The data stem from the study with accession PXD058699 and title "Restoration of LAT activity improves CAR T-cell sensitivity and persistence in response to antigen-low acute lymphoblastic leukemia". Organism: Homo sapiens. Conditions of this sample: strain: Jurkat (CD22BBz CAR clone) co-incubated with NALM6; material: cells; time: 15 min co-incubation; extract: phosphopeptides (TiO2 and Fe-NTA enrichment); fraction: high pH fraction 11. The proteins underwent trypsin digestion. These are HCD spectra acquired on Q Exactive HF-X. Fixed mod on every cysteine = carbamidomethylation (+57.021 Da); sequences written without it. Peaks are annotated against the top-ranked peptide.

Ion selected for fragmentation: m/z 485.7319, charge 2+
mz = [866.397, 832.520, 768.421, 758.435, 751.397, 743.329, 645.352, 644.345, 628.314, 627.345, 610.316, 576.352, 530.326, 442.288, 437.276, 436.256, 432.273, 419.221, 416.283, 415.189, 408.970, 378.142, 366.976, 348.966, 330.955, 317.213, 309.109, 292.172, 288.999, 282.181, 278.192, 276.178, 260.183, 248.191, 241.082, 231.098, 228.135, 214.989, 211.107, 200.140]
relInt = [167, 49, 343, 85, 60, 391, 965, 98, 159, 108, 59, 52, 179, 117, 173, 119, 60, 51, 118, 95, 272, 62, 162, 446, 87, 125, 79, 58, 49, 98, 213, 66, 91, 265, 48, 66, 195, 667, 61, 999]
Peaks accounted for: 248.191 y2 +PK[Label:2H(4)], 415.189 y3 +S[Phospho], 743.329 y6 +DNV, 228.135 b2 +NL, 317.213 y3-H3PO4, 416.283 y4-H3PO4, 530.326 y5-H3PO4, 645.352 y6-H3PO4, 758.435 y7-H3PO4, 211.107 b2-NH3, 200.140 a2
ID: NLDNVS[Phospho]PK[Label:2H(4)]
P(correct): 99%
Also possible: none found
Modified residues: phosphorylation on S6 and a SILAC label on K8 | Matched intensity: 46% | Bonds covered: 3 of 7 | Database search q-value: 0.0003 | Protein match: Double-stranded RNA-specific editase 1 (ADARB1, P78563) | Location: 21-28 | Protein's organism: Homo sapiens | Observed mass: 969.449 Da